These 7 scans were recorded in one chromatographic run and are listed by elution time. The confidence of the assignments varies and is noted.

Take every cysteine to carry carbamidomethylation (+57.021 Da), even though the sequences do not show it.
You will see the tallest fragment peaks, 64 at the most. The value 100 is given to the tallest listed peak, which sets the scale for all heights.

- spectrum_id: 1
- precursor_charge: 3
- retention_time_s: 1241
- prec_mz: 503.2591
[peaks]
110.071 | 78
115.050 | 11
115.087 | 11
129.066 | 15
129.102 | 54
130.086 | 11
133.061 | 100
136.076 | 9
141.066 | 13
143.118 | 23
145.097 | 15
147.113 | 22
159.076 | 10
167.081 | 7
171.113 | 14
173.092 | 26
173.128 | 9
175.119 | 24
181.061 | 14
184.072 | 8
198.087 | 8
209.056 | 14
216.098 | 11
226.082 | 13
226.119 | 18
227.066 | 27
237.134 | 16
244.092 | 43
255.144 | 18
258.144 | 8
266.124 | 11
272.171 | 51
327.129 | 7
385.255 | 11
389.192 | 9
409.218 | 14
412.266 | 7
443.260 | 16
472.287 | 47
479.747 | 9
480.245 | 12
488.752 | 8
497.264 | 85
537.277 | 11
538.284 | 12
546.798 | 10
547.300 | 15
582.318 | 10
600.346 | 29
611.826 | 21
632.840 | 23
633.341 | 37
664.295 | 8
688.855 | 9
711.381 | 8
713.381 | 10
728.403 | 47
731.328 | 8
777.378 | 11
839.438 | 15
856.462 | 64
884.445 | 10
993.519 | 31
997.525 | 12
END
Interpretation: DQTAVHQQQSLPR
P(correct): 99%
Also possible: none found
Mass error: +1.0 ppm
Order not shown by the fragments: D1-Q2
Labelled peaks:
110.071 immonium H
143.118 internal-AV-28
145.097 internal-TA-28
171.113 internal-AV
173.092 internal-TA
175.119 y1
216.098 a2
226.082 b2-18
227.066 b2-17
237.134 internal-VH
244.092 b2
255.144 y2-17
266.124 internal-HQ
272.171 y2
327.129 b3-18
385.255 y3
409.218 internal-TAVH
472.287 y4
488.752 y8-17(2+)
497.264 y8(2+)
538.284 y9-17(2+)
546.798 y9(2+)
582.318 y10(2+)
600.346 y5
632.840 y11(2+)
711.381 y6-17
728.403 y6
839.438 y7-17
856.462 y7
993.519 y8

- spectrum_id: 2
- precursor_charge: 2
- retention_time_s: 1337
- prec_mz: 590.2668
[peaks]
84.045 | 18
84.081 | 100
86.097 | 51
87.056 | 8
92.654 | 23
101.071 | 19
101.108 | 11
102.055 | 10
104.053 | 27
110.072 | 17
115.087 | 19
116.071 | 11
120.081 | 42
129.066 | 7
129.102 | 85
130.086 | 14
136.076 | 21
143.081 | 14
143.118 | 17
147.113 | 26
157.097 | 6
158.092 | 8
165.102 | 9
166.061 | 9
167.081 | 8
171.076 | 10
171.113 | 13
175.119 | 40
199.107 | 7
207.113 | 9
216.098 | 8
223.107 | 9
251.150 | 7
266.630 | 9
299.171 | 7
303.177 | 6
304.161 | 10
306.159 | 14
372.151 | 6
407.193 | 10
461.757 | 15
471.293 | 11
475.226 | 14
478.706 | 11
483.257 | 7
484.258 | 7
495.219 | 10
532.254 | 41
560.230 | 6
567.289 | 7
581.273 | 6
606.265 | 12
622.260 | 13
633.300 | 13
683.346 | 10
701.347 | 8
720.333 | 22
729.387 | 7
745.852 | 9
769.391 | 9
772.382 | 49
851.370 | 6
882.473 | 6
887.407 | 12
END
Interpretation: AAGGGM(ox)IMGNER
P(correct): 70%
Also possible: AAGGGMIM(ox)GNER 20%
Labelled peaks under the best match:
84.045 immonium E-18
86.097 immonium L/I
87.056 immonium N
102.055 immonium E
104.053 immonium M
115.087 a2
143.081 b2
158.092 y1-17
175.119 y1
304.161 y2
475.226 y4
606.265 y5

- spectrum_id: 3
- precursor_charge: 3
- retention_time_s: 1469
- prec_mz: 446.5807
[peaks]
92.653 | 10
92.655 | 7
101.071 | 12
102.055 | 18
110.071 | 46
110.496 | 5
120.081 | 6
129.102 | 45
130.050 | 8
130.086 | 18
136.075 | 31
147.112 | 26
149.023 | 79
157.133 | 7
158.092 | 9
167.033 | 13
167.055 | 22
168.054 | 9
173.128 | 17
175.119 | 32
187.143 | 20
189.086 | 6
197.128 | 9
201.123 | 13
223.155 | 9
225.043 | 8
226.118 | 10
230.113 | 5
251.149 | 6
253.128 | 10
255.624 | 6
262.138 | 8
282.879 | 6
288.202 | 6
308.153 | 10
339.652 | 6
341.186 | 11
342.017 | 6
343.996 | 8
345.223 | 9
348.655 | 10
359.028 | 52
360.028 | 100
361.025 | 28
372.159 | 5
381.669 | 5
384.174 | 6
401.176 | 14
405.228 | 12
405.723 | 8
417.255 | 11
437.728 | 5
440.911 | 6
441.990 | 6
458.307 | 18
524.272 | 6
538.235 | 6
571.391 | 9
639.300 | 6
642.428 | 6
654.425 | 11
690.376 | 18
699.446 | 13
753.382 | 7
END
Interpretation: RDEHTGAIIVAR
P(correct): 99%
Also possible: none found
Mass error: -0.7 ppm
Order not shown by the fragments: R1-E3, V10-A11
Labelled peaks:
102.055 immonium E
110.071 immonium H
158.092 y1-17
175.119 y1
339.652 b6-18(2+)
345.223 y3
348.655 b6(2+)
384.174 b7(2+)
401.176 b3
458.307 y4
538.235 b4
571.391 y5
642.428 y6
699.446 y7

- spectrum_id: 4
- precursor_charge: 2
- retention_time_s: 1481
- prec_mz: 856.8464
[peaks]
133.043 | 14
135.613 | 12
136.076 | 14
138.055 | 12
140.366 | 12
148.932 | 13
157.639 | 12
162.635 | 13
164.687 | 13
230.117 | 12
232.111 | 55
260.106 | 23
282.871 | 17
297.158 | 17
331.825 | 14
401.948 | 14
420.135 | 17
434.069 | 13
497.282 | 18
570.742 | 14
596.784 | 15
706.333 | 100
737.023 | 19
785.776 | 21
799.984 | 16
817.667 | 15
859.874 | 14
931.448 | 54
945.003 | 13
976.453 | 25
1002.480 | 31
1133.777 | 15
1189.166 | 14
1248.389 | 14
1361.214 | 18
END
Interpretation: CVCCMAPQPNSSSSK
P(correct): 90%
Also possible: none found
Mass error: -0.2 ppm
Order not shown by the fragments: C1-V2, C4-M5, P7-Q8, P9-K15
Labelled peaks:
133.043 a1
232.111 a2
260.106 b2
420.135 b3
706.333 y7
931.448 y9
1002.480 y10

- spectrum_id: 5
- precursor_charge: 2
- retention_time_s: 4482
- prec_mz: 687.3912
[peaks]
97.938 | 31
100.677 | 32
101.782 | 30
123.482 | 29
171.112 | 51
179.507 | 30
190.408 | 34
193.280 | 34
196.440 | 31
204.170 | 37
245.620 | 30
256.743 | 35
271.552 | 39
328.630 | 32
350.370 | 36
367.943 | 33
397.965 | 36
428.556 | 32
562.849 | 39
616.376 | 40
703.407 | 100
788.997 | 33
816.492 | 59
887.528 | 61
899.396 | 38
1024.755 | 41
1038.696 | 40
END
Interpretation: AVSTQALSSAGLLR
P(correct): 90%
Also possible: none found
Mass error: +0.3 ppm
Order not shown by the fragments: A1-V2, S3-Q5, S9-R14
Labelled peaks:
171.112 b2
616.376 y6
703.407 y7
816.492 y8
887.528 y9

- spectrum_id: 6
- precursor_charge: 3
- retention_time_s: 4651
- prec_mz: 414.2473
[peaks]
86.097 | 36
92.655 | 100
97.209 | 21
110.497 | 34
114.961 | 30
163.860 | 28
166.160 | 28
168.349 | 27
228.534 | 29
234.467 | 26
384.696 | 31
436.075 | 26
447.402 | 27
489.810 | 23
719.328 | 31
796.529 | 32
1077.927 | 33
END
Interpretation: DDTLLLPLGKR
P(correct): 60%
Also possible: none of these 40%
Labelled peaks:
86.097 immonium L/I
796.529 y7

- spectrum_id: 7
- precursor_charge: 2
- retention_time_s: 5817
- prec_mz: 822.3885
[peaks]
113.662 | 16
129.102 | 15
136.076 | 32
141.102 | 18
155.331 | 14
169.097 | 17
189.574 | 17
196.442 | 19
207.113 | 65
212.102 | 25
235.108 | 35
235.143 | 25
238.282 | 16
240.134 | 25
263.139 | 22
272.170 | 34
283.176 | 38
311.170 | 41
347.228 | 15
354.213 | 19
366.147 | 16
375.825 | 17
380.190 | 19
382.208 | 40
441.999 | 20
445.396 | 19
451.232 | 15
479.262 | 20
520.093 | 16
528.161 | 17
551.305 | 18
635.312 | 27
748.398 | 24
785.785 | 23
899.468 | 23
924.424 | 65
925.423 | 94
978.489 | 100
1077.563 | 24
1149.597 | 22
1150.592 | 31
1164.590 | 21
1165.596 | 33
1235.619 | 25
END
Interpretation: SFMESGGTVLSTNWK
P(correct): 90%
Also possible: none found
Mass error: -2.2 ppm
Order not shown by the fragments: S1-F2, S5-V9, S11-K15
Labelled peaks:
129.102 y1-18
207.113 a2
235.108 b2
366.147 b3
635.312 y5
748.398 y6
1149.597 y11
1150.592 y11 iso1

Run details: The sample was obtained from Sparus aurata. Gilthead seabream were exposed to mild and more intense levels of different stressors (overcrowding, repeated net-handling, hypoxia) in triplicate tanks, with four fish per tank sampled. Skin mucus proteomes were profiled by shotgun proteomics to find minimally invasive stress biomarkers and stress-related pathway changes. Experimental condition: material: skin mucus; treatment: hypoxia. Proteolysis was carried out with trypsin. Tandem mass spectra were obtained on Q Exactive.